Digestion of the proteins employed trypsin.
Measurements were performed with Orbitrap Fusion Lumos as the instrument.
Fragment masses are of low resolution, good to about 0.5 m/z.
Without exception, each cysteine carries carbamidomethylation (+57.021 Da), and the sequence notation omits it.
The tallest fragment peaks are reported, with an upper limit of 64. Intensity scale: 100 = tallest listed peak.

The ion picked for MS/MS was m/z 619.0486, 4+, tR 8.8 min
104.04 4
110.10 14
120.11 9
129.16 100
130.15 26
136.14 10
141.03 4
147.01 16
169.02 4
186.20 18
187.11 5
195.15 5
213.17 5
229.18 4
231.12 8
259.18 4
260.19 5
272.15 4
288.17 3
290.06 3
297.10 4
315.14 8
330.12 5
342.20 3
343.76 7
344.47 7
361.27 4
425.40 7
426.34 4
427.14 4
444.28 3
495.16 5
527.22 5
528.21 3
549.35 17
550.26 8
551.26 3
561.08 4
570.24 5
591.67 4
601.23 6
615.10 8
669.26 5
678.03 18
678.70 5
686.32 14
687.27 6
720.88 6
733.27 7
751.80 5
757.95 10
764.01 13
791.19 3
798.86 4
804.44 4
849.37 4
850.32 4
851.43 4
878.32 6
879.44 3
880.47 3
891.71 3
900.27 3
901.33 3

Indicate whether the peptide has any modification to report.
None to report.

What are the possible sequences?
GKEETEGFKIDTMGTYHGMTLK - firm

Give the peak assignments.
  104.04 Imm-M
  110.10 Imm-H
  120.11 Imm-F
  129.16 y_1-H2O
  136.14 Imm-Y
  147.01 y_1
  186.20 b_2
  260.19 y_2
  297.10 b_3-H2O
  315.14 b_3
  361.27 y_3
  444.28 b_4
  549.35 y_5
  550.26 y_5 isotope
  678.03 y_12^2
  686.32 y_6
  687.27 y_6 isotope
  849.37 y_7
  878.32 b_8
  879.44 b_8 isotope

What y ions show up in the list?
y1, y2, y3, y5, y6, y7 and y12.